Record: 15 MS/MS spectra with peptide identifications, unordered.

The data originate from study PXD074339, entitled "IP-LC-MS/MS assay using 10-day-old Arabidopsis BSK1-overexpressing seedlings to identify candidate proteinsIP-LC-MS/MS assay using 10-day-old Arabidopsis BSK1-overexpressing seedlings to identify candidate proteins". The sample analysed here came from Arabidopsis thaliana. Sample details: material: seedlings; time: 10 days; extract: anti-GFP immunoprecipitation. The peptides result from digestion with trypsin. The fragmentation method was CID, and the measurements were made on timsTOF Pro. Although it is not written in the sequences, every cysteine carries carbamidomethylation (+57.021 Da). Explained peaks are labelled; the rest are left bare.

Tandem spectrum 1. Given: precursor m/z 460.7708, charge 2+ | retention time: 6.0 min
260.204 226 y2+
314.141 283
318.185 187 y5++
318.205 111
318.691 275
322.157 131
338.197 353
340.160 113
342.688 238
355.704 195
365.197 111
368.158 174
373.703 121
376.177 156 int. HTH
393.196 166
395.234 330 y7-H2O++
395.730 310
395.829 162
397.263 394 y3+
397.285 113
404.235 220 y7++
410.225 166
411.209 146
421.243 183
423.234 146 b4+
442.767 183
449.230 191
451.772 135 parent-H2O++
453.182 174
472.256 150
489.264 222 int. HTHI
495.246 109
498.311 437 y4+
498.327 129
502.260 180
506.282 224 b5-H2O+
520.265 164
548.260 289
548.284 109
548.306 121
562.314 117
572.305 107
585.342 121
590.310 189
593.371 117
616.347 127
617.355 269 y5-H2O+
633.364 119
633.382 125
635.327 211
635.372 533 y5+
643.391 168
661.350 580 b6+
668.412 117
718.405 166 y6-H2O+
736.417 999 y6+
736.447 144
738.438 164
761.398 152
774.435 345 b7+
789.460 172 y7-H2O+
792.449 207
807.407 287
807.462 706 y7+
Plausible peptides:
1) IATHTHIK [0.99]
Precursor error: +3.4 ppm
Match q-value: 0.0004

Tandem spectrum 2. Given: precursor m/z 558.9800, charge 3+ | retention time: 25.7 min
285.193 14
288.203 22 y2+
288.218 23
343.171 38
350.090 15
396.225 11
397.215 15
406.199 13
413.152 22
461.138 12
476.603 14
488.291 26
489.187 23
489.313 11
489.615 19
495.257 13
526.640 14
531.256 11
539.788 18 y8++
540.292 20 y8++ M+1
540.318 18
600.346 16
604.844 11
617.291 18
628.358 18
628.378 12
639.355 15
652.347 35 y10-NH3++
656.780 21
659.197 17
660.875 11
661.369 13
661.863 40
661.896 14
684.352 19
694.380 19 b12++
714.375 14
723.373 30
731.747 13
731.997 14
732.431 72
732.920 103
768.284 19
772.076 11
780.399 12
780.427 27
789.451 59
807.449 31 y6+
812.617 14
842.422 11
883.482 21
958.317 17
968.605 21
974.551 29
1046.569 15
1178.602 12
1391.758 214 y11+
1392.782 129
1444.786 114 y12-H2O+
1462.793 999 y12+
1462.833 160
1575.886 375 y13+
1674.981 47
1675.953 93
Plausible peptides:
1) VIAANKDRNLYELR [0.90]
Precursor error: -1.9 ppm
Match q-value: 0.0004

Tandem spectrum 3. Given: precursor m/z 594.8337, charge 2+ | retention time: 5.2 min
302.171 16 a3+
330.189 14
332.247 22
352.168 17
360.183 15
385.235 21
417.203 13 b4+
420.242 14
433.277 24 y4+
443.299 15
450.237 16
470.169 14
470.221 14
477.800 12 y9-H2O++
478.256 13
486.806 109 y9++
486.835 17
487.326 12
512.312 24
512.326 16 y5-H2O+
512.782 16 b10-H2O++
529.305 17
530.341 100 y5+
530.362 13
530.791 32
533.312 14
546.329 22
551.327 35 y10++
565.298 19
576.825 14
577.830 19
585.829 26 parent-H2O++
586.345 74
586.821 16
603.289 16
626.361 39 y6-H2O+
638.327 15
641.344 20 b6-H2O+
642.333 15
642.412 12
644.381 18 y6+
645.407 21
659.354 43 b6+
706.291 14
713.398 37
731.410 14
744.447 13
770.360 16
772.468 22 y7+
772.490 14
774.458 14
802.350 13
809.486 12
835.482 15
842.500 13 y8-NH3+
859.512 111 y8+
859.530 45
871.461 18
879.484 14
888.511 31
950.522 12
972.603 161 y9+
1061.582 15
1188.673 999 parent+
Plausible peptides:
1) SELSKNPTGKK [0.90]
Precursor error: +1.6 ppm
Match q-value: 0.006

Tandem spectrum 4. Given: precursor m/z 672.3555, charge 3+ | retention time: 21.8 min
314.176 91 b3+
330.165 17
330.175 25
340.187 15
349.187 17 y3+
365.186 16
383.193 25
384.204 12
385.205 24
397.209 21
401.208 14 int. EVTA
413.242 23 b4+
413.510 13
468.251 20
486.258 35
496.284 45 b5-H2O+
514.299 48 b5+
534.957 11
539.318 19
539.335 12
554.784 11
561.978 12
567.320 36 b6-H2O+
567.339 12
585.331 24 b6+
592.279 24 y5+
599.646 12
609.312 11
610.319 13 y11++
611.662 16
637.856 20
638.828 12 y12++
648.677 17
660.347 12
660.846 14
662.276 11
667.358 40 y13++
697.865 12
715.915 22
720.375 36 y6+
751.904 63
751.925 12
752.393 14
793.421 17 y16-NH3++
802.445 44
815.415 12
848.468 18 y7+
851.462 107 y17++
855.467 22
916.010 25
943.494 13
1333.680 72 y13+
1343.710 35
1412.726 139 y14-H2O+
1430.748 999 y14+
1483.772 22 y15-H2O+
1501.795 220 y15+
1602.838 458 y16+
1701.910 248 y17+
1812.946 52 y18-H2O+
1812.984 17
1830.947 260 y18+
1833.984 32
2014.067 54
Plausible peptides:
1) AIEVTAPGGGSLNKKENSSR [0.99]
Precursor error: +0.2 ppm
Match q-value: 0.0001

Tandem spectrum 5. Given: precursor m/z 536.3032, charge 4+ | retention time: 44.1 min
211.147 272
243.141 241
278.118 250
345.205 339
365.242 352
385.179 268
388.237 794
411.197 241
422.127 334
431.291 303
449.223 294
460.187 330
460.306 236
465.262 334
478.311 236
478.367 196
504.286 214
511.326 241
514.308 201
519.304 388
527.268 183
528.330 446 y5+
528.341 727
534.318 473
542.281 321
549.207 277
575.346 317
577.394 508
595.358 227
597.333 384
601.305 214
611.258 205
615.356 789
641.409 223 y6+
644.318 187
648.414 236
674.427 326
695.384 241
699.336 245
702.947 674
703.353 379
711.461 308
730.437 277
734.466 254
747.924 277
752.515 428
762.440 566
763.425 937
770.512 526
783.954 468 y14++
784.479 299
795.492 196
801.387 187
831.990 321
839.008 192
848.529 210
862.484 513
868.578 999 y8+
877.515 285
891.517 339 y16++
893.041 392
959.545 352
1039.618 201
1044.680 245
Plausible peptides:
1) NVFSQYGEIVHVKIPAGKR [0.90]
Precursor error: +4.3 ppm
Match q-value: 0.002

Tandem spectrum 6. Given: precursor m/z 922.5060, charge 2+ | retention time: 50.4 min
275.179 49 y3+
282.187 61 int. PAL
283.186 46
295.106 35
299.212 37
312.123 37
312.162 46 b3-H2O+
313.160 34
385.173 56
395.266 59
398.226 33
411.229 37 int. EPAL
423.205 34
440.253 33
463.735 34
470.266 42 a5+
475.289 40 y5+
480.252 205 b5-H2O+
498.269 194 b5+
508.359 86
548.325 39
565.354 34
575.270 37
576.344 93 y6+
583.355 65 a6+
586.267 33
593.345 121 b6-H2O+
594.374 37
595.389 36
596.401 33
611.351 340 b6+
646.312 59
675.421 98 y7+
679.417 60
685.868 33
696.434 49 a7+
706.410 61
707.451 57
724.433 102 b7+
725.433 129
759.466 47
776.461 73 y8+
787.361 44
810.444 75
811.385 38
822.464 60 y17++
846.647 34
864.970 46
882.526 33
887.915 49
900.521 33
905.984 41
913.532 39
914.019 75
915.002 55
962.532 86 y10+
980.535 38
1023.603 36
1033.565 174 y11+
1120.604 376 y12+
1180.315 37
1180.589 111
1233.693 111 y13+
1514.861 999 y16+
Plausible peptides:
1) LSEPALLSADATVTSLGAK [0.90]
Precursor error: +1.9 ppm
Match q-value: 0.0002

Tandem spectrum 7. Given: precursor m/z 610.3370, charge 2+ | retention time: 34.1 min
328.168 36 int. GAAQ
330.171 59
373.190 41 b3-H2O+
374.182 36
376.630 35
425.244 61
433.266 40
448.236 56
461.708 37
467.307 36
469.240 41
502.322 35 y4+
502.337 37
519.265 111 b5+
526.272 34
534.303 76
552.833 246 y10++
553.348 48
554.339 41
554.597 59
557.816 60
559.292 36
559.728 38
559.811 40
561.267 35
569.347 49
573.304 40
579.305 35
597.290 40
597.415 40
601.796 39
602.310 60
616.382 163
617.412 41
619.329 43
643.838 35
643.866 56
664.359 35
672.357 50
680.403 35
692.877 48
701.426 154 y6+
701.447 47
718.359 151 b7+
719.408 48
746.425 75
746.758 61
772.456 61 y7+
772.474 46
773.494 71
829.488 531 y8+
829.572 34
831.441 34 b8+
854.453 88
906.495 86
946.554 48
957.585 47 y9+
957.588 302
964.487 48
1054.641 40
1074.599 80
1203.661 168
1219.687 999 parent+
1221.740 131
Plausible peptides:
1) DFKGAAQILEK [0.99]
Precursor error: -1.1 ppm
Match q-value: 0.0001

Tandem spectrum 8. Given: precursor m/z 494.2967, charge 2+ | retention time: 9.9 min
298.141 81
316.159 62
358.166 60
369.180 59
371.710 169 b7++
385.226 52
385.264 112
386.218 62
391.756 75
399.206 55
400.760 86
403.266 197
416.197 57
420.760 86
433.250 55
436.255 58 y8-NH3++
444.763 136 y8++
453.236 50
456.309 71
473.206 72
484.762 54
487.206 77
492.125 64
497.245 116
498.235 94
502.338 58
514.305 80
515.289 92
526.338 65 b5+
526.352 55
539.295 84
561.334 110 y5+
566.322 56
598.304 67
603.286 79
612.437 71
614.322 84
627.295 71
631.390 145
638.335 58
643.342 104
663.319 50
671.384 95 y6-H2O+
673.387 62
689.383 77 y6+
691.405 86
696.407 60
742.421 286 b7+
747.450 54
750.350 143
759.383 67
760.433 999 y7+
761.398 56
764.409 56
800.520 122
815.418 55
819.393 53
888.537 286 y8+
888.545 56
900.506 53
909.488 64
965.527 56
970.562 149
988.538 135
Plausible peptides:
1) VKAQVSEVK [0.99]
Precursor error: +2.8 ppm
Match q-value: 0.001

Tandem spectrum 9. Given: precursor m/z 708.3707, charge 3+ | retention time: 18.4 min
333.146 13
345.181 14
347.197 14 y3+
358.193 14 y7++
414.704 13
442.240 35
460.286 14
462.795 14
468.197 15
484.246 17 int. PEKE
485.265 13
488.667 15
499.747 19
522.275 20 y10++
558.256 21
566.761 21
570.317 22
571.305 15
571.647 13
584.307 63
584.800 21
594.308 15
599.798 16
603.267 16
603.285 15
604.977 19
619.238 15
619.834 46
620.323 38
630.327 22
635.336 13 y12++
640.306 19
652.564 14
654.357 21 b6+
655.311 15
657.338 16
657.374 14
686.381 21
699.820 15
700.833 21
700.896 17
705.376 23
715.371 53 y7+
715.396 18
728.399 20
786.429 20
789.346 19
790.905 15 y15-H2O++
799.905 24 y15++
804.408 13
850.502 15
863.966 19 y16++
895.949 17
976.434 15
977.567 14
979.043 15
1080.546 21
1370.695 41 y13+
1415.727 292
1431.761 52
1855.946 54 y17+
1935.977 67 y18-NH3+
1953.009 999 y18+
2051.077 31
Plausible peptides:
1) AVPEKEVTPEKEAPAAEAEK [0.90]
Precursor error: +5.1 ppm
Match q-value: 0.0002

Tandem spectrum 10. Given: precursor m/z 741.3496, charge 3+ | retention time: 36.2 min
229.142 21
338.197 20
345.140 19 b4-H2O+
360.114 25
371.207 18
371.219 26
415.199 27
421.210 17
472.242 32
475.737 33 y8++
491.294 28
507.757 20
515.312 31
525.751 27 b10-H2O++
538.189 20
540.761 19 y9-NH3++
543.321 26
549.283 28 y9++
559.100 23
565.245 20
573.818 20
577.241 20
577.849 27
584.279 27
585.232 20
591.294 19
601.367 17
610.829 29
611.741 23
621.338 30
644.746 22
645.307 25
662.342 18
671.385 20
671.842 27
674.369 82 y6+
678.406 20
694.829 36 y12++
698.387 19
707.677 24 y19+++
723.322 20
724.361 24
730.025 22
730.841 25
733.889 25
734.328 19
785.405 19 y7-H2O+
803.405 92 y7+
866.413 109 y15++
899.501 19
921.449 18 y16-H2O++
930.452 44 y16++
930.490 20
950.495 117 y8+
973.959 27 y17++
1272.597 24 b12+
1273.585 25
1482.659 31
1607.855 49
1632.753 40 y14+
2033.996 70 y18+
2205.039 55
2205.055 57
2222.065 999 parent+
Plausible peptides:
1) TSSSKVDESFGFFEGKDAQR [0.99]
Precursor error: -0.8 ppm
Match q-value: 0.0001

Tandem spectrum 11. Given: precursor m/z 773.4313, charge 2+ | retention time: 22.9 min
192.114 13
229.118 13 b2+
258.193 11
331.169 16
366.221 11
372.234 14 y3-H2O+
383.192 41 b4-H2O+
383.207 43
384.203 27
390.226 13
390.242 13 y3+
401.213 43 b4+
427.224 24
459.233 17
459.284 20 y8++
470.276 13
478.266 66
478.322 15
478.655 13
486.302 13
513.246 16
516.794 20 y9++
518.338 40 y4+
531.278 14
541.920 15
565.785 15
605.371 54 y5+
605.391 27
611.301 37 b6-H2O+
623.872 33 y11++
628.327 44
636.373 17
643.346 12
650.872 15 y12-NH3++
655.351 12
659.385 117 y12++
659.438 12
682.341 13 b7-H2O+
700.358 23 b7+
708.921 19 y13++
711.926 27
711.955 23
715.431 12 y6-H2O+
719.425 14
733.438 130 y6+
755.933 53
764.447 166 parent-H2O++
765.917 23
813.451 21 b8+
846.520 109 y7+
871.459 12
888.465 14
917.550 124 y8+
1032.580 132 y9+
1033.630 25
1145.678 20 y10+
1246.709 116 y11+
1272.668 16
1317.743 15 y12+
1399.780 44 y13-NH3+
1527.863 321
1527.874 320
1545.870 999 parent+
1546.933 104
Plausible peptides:
1) EVATLDALQSKDKK [0.99]
Precursor error: +4.6 ppm
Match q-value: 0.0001

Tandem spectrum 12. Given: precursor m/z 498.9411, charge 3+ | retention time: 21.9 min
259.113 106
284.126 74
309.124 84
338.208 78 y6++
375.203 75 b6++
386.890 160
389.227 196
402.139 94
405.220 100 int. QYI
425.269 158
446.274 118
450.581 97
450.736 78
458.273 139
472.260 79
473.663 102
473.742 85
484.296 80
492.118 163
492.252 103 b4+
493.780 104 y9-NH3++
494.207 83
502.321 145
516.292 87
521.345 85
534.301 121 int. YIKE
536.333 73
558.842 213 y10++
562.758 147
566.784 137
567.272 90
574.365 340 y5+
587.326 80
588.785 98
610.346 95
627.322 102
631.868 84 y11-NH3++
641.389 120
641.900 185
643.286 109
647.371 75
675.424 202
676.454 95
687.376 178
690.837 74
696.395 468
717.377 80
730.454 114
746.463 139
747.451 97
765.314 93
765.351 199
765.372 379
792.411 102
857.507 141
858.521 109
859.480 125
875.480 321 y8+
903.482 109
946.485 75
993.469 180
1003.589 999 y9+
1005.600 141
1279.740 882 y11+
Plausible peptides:
1) SQYIKEATELGKK [0.90]
Precursor error: -5.0 ppm
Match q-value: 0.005

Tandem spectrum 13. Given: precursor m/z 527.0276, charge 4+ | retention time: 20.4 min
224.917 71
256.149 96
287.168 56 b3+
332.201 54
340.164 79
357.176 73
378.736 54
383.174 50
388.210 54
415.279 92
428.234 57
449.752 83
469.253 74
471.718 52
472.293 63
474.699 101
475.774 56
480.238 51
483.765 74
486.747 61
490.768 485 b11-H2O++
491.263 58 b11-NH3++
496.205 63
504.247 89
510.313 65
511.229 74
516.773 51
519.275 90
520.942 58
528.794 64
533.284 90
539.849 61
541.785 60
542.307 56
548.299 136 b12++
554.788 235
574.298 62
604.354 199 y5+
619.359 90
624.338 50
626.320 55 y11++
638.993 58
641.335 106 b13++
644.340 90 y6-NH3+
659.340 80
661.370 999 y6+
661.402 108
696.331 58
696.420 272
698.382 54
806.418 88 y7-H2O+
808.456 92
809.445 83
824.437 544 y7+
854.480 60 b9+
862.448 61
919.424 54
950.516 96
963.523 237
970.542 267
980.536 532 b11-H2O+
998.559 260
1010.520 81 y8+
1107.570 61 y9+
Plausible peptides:
1) KASKPTGPSGSPWYGSDRVK [0.90]
Precursor error: +5.3 ppm
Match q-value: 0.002

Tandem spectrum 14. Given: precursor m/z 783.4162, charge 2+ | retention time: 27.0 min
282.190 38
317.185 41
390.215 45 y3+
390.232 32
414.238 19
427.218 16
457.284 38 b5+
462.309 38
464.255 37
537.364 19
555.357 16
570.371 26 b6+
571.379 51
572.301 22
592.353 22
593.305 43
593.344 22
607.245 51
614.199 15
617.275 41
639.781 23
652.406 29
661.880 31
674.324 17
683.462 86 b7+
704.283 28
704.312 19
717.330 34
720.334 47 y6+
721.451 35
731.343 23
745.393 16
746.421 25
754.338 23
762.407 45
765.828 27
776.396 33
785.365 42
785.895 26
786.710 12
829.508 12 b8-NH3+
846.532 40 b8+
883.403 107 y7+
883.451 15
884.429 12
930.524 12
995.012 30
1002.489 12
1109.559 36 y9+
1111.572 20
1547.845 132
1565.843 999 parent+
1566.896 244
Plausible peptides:
1) KGSAILIYSQDQSR [0.90]
Precursor error: -2.0 ppm
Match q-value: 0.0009

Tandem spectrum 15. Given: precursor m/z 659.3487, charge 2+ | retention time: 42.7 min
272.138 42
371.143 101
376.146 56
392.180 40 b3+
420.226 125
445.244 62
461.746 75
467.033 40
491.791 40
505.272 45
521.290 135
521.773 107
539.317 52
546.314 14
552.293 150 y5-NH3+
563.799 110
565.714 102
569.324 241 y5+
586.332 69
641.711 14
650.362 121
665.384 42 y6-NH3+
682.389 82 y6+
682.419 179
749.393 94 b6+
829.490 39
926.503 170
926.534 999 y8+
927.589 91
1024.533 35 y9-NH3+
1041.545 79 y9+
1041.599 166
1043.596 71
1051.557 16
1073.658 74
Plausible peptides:
1) IYDPFLHGISR [0.90]
Precursor error: -3.7 ppm
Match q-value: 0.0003